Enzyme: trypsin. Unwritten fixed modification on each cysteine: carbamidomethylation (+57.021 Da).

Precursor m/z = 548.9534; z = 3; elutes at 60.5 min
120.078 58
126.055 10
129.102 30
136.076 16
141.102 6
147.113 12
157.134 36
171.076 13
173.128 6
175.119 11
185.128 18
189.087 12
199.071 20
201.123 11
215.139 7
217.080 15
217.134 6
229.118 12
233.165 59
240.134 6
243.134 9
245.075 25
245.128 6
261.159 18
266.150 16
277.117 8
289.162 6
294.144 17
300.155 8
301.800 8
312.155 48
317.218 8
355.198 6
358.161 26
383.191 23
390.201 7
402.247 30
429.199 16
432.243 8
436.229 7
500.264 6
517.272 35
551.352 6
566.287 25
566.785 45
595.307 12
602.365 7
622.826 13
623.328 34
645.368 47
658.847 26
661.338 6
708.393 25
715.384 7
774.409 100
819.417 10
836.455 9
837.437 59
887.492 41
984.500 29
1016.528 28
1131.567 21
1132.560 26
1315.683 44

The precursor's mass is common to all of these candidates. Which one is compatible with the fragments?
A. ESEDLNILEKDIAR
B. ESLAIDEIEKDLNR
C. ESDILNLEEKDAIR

It is B, ESLAIDEIEKDLNR. Matched b and y fragment ions: 3 for A, 13 for B and 3 for C.

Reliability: near certain, 99%
Fragment assignments: y1 175.119 | y2 289.162 | y3 402.247 | y4 517.272 | y5 645.368 | y6 774.409 | y7 887.492 | y8 1016.528 | y9 1131.567 | y9^2 566.287 | y10^2 622.826 | y11 1315.683 | b2 217.080 | b2-18 199.071 | b3-18 312.155 | b4-18 383.191 | a2 189.087 | AID internal 300.155 | IDE internal 358.161 | AIDE internal 429.199
Another precursor seems to contribute: LFELYDAVK, 2+, precursor 549.30. Ions: y1 147.113 | b2 261.159 | y3 317.218 | b3 390.201 | y4 432.243 | y5 595.307 | y6 708.393 | y7 837.437 | y8 984.500